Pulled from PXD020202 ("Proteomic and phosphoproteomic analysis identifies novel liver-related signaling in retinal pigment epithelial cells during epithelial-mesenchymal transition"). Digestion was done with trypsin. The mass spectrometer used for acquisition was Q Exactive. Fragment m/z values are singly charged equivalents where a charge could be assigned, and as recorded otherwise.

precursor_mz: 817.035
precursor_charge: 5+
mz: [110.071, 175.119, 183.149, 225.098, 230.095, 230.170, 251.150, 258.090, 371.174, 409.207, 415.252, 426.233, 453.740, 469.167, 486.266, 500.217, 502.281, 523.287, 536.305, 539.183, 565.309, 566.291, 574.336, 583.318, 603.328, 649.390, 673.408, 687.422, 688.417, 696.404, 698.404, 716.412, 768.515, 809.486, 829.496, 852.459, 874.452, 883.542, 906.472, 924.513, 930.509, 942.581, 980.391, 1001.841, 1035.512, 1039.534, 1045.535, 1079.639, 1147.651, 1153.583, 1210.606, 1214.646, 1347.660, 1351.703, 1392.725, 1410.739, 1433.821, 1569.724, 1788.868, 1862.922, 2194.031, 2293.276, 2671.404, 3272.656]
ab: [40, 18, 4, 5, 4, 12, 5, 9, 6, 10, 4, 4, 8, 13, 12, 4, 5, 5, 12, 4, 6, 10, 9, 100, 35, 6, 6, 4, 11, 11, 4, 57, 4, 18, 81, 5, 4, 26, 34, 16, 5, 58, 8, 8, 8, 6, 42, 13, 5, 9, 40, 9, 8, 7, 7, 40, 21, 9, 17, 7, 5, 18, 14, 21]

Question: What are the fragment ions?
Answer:
y1 +R: 175.119
y4 +PVD: 486.266
y5 +P: 583.318
y6 +L: 696.404
y7 +L: 809.486
y8 +D: 924.513
y9 +D: 1039.534
y10 +N: 1153.583
y11 +G: 1210.606
y12 +H: 1347.660
y16: 1788.868
y22: 2671.404
b3 +[TMT6plex]-SQG: 502.281
b4 +T: 603.328
b5 +L: 716.412
b6 +I: 829.496
b7 +I: 942.581
b8 +H: 1079.639
b11 +SED: 1410.739
b17: 2293.276
b26: 3272.656
y5-H2O: 565.309
y5-NH3: 566.291
b5-H2O: 698.404
b11-H2O: 1392.725
b14-H2O(2+): 852.459
a5: 688.417
internal HS: 225.098
internal IH: 251.150
internal PIC[Carbamidomethyl]: 371.174
internal PPVD: 409.207
internal HSED: 469.167
internal TVK[TMT6plex]D: 673.408
internal PLTVK[TMT6plex]: 768.515
internal PLTVK[TMT6plex]D: 883.542
immonium H: 110.071
intact tag: 230.170

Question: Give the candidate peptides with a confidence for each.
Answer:
1. [TMT6plex]-SQGTLIIHSEDPLTVK[TMT6plex]DPIC[Carbamidomethyl]AHGNDDLLPPVDR	secure

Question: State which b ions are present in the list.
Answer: b3, b4, b5, b6, b7, b8, b11, b17 and b26.

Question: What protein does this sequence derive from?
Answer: Cordon-bleu protein-like 1 (COBLL1, Q53SF7), residues 659 to 691.

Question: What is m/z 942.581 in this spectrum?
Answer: The m/z 942.581 peak is b7, meaning the first 7 residues (SQGTLII), charge 1+.

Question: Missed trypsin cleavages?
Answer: The missed-cleavage count is 1, with no cut after K16.